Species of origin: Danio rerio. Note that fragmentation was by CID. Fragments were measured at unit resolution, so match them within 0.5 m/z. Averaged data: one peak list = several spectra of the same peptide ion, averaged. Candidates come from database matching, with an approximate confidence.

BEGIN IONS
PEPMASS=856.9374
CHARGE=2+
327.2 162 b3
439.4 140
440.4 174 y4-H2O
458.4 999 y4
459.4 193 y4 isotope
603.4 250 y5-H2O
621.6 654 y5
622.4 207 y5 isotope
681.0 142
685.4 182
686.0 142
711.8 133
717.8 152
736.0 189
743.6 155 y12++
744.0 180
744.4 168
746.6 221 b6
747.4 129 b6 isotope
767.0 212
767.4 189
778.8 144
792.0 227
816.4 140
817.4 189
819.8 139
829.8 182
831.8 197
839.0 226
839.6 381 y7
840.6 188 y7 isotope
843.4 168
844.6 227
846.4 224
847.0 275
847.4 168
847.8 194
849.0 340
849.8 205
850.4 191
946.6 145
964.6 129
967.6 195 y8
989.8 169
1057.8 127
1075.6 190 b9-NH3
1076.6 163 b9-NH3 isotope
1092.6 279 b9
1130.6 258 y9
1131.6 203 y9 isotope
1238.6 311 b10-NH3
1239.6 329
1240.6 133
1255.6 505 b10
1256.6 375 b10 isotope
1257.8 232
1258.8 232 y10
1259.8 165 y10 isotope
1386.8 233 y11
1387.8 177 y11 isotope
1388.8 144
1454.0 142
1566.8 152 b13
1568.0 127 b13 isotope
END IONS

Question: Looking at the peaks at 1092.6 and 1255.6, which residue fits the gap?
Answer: The gap comes to 163.0. The residue that fits is tyrosine (Y), residue mass 163.1.

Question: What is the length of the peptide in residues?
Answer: It has 14 residues.

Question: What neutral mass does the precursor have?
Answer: The neutral mass is 1711.860 Da, from (m/z − 1.00728) × 2.

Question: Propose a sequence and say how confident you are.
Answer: NLVQQYQSMYPTLK (prob. 99%)